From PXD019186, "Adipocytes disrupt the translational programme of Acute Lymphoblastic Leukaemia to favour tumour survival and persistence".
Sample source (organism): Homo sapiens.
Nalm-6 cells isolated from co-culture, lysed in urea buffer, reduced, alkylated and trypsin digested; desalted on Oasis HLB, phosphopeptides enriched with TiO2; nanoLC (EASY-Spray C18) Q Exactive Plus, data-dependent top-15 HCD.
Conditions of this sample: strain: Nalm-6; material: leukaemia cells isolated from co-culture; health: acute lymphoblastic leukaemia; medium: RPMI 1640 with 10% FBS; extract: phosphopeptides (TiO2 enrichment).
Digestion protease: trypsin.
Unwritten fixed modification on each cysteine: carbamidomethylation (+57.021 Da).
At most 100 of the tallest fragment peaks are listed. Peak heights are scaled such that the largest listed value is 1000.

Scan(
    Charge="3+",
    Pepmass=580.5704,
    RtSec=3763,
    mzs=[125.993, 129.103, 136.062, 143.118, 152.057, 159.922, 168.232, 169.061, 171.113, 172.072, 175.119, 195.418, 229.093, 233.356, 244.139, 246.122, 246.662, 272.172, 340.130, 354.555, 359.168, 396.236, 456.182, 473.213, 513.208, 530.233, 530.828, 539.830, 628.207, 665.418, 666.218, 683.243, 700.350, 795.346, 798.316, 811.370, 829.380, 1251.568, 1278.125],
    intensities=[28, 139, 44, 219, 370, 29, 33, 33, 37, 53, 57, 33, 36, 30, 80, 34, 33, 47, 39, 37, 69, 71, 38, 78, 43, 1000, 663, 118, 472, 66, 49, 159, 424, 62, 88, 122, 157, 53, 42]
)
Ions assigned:
ion	m/z
y1 +R	175.12
y5	628.21
y7 +GL	798.32
b3 +GGG	172.07
b4 +G	229.09
y2-H3PO4	244.14
y3-H3PO4	359.17
y4-H3PO4	473.21
y5-H3PO4	530.23
y8-H3PO4	829.38
b9-NH3	683.24
int GL-CO	143.12
int GL	171.11
Putative peptide: GGGGGQDNGLEGLGNDS[+79.9663]R - 99%
Modifications: phosphorylation on S17
Elemental formula: C63H103N24O32P
Theoretical neutral mass: 1738.6908 Da
Mass error: -0.8 ppm
Matched intensity: 48%
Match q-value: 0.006
From protein: U1 small nuclear ribonucleoprotein 70 kDa (SNRNP70, P08621)
Location: 394-411
Organism: Homo sapiens
Neutral mass: 1738.689 Da
Residues the ladder does not order: G5-E11, G12-L13, G14-S17